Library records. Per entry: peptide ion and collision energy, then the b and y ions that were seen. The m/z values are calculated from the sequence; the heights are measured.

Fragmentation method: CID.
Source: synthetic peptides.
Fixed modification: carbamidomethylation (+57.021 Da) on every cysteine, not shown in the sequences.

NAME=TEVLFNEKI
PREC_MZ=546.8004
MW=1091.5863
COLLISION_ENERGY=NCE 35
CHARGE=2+
m/z (Th);Intensity;ion
231.098;668;b(2)
252.145;2;y(4)^2
260.197;45;y(2)
330.166;420;b(3)
382.221;7;y(6)^2
389.239;35;y(3)
431.755;79;y(7)^2
443.250;201;b(4)
481.253;140;b(8)^2
496.277;15;y(8)^2
503.282;221;y(4)
590.318;126;b(5)
650.351;578;y(5)
704.361;26;b(6)
763.435;717;y(6)
833.404;115;b(7)
862.503;1000;y(7)
961.499;166;b(8)
991.546;6;y(8)

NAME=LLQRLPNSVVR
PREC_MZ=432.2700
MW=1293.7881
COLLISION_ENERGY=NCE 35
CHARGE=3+
m/z (Th);Intensity;ion
137.597;1;y(2)^2
175.119;2;y(1)
187.132;1;y(3)^2
227.175;89;b(2)
230.648;1;y(4)^2
256.171;4;b(4)^2
274.187;8;y(2)
312.713;16;b(5)^2
336.195;27;y(6)^2
355.234;10;b(3)
361.240;10;b(6)^2
373.256;7;y(3)
392.737;2;y(7)^2
418.261;15;b(7)^2
460.288;14;y(4)
461.777;8;b(8)^2
470.788;71;y(8)^2
511.311;9;b(9)^2
511.335;9;b(4)
534.817;1000;y(9)^2
560.846;1;b(10)^2
574.331;12;y(5)
591.359;62;y(10)^2
624.419;15;b(5)
671.383;18;y(6)
784.468;1;y(7)
835.515;1;b(7)
922.547;1;b(8)
1021.615;1;b(9)

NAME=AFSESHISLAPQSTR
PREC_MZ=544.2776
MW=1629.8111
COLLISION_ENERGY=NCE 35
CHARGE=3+
m/z (Th);Intensity;ion
175.119;6;y(1)
219.113;104;b(2)
246.132;5;y(4)^2
276.167;12;y(2)
294.659;906;y(5)^2
306.145;13;b(3)
330.143;148;b(6)^2
330.177;148;y(6)^2
363.199;97;y(3)
386.685;29;b(7)^2
386.719;29;y(7)^2
430.201;65;b(8)^2
430.235;65;y(8)^2
435.187;10;b(4)
486.743;157;b(9)^2
486.777;157;y(9)^2
491.257;121;y(4)
522.219;546;b(5)
522.261;546;b(10)^2
555.307;10;y(10)^2
570.788;20;b(11)^2
588.310;1000;y(5)
598.823;66;y(11)^2
634.817;33;b(12)^2
659.278;120;b(6)
659.347;120;y(6)
663.344;82;y(12)^2
678.333;14;b(13)^2
728.857;4;b(14)^2
772.362;60;b(7)
772.431;60;y(7)
780.394;25;y(14)^2
859.394;65;b(8)
859.463;65;y(8)
972.479;80;b(9)
972.547;80;y(9)
1043.516;273;b(10)
1196.638;1;y(11)

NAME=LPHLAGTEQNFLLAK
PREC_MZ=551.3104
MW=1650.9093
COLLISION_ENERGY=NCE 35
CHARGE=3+
m/z (Th);Intensity;ion
211.144;32;b(2)
218.150;184;y(2)
231.147;7;b(4)^2
266.666;4;b(5)^2
296.197;51;y(5)^2
331.234;281;y(3)
348.203;31;b(3)
353.218;80;y(6)^2
444.318;402;y(4)
461.287;77;b(4)
531.272;441;b(10)^2
532.293;211;y(9)^2
532.324;211;b(5)
560.803;42;y(10)^2
589.346;60;b(6)
591.386;512;y(5)
596.322;346;y(11)^2
604.807;159;b(11)^2
652.864;220;y(12)^2
661.349;248;b(12)^2
690.393;149;b(7)
705.429;1000;y(6)
717.891;483;b(13)^2
721.394;69;y(13)^2
753.409;369;b(14)^2
769.920;75;y(14)^2
819.436;217;b(8)
833.488;505;y(7)
947.495;51;b(9)
962.531;33;y(8)
1061.537;12;b(10)
1063.578;1;y(9)
1120.600;3;y(10)
1191.637;6;y(11)
1208.606;5;b(11)
1304.721;3;y(12)
1321.690;4;b(12)

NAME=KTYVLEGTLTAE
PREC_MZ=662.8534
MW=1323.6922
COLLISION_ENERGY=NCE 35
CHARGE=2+
m/z (Th);Intensity;ion
219.098;285;y(2)
230.150;33;b(2)
320.145;250;y(3)
393.213;60;b(3)
396.219;6;b(7)^2
433.229;178;y(4)
446.742;13;b(8)^2
492.282;751;b(4)
503.284;28;b(9)^2
534.277;71;y(5)
553.808;275;b(10)^2
589.327;613;b(11)^2
591.298;624;y(6)
605.366;936;b(5)
720.341;565;y(7)
734.408;1000;b(6)
791.430;106;b(7)
833.425;655;y(8)
892.477;289;b(8)
932.494;104;y(9)
1005.562;809;b(9)
1095.557;50;y(10)
1106.609;887;b(10)
1177.646;411;b(11)
1196.604;5;y(11)

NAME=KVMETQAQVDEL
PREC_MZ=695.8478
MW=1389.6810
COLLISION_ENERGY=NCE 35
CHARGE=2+
m/z (Th);Intensity;ion
228.171;21;b(2)
261.145;65;y(2)
359.184;94;b(6)^2
359.211;94;b(3)
376.171;212;y(3)
458.731;36;b(8)^2
475.240;192;y(4)
488.254;222;b(4)
508.266;72;b(9)^2
565.779;303;b(10)^2
589.301;187;b(5)
603.298;227;y(5)
630.300;974;b(11)^2
674.336;289;y(6)
717.360;362;b(6)
788.397;397;b(7)
802.394;122;y(7)
903.442;216;y(8)
916.456;647;b(8)
1015.524;1000;b(9)
1032.484;119;y(9)
1130.551;321;b(10)
1163.525;123;y(10)
1259.594;44;b(11)
1262.593;15;y(11)

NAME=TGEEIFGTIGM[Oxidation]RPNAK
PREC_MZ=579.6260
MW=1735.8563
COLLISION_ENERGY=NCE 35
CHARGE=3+
m/z (Th);Intensity;ion
215.126;1;y(4)^2
218.150;1;y(2)
288.119;65;b(3)
293.177;1;y(5)^2
332.193;1;y(3)
366.695;4;y(6)^2
395.205;27;y(7)^2
417.162;97;b(4)
429.246;8;y(4)
451.747;26;y(8)^2
502.271;82;y(9)^2
530.782;381;y(10)^2
585.347;1;y(5)
604.316;1000;y(11)^2
654.816;3;b(12)^2
660.858;515;y(12)^2
677.314;40;b(6)
725.380;714;y(13)^2
732.382;1;y(6)
734.336;4;b(7)
760.364;3;b(14)^2
789.901;516;y(14)^2
795.883;4;b(15)^2
818.412;244;y(15)^2
835.383;4;b(8)
902.488;1;y(8)
948.467;3;b(9)
1005.489;2;b(10)
1060.557;1;y(10)
1308.625;1;b(12)

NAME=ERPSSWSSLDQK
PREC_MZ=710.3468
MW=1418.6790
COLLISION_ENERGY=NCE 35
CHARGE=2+
m/z (Th);Intensity;ion
275.171;167;y(2)
286.151;57;b(2)
339.177;2;y(6)^2
372.177;8;b(6)^2
383.204;1;b(3)
390.198;44;y(3)
432.217;2;y(7)^2
459.209;6;b(8)^2
470.236;9;b(4)
503.282;25;y(4)
519.249;1;y(9)^2
557.268;20;b(5)
567.775;27;y(10)^2
573.265;23;b(10)^2
590.314;60;y(5)
637.294;38;b(11)^2
645.826;424;y(11)^2
677.346;60;y(6)
743.347;62;b(6)
830.379;75;b(7)
863.426;28;y(7)
917.411;51;b(8)
950.458;17;y(8)
1030.495;120;b(9)
1037.490;5;y(9)
1134.543;198;y(10)
1145.522;1000;b(10)
1273.581;104;b(11)
1290.644;1;y(11)